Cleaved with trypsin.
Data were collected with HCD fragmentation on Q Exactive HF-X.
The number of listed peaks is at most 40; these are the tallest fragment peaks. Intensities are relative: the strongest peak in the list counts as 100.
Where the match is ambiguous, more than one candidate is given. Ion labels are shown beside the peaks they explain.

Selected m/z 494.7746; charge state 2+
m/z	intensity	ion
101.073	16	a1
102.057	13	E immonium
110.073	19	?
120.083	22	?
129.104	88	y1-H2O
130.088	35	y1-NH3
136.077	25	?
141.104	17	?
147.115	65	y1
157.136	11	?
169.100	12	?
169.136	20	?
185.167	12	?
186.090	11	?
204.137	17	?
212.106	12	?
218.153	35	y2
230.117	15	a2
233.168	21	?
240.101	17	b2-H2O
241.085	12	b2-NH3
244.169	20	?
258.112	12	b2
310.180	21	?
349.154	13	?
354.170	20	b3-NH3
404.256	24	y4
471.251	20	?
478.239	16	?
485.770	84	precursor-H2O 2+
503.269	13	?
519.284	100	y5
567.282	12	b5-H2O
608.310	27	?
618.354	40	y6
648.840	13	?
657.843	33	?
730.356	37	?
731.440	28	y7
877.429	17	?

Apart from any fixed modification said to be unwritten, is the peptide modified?
No, nothing to report.

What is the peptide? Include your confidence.
- QELVDSVAK: near certain

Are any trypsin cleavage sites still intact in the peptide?
Zero.

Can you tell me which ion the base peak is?
m/z 519.284 is identified as y5, representing the last 5 residues (DSVAK), charge 1+.

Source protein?
DNA-binding protein HU (KII88_07705, A0AB35G0M5, Leuconostoc gelidum), residues 5 to 13.